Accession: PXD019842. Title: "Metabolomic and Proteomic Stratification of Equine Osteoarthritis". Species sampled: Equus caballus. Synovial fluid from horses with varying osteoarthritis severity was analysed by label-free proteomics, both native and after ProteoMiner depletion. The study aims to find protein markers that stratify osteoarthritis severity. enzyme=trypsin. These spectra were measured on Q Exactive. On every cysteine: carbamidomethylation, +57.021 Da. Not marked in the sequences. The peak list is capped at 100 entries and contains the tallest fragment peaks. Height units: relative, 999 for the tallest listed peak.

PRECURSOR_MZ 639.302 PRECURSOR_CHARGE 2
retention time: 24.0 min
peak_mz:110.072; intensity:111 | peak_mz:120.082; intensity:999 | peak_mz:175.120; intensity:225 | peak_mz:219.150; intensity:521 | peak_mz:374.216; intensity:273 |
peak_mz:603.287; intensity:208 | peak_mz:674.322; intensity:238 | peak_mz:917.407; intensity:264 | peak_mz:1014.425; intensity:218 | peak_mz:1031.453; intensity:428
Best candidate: VFNGGEANDAQR (prob. 0.99)
Modifications: none
Formula: C52H80N18O20
Matched intensity: 97%
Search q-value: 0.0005
Source protein: Procollagen C-endopeptidase enhancer 2 (PCOLCE2, A0A9L0S491)
Residues: 214-225
Organism: Equus caballus
Precursor neutral mass: 1276.589 Da
Specificity: one end was not made by the enzyme
Peak identities:
y1: 175.120
y3: 374.216
y5: 603.287
y6: 674.322
y9: 917.407
y10: 1031.453
y10-NH3: 1014.425
a2: 219.150
immonium F: 120.082